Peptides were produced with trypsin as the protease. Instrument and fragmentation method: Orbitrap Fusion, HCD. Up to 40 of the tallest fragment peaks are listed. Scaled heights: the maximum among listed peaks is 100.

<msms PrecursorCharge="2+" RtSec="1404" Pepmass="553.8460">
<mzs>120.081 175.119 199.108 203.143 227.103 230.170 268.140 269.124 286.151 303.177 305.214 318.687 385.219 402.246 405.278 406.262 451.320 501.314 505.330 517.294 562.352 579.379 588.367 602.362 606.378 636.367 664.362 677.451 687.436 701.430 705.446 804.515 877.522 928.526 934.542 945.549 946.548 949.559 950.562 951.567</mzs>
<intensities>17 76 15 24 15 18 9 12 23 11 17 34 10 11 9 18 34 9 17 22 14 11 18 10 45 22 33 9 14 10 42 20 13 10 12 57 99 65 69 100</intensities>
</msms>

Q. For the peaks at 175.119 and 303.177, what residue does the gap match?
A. The two peaks differ by 128.058; this matches glutamine (Q), residue mass 128.059.

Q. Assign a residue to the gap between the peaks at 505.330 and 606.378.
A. The gap equals 101.048 and corresponds to threonine (T), which has a residue mass of 101.048.

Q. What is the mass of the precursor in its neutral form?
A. 1105.677 Da, calculated as (m/z − 1.00728) × 2.

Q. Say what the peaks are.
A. 175.119 [y1], 606.378 [b3], 705.446 [b4], 286.151 [y2-NH3], 804.515 [b5], 588.367 [b3-H2O], 406.262 [b1], 305.214 [intact tag], 505.330 [b2], 687.436 [b4-H2O], 303.177 [y2], 402.246 [y3], 602.362 [y5], 385.219 [y3-NH3], 701.430 [y6], 501.314 [y4], 677.451 [a4]

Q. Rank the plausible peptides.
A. [TMTpro]-TVTVVQR
P(correct): 0.99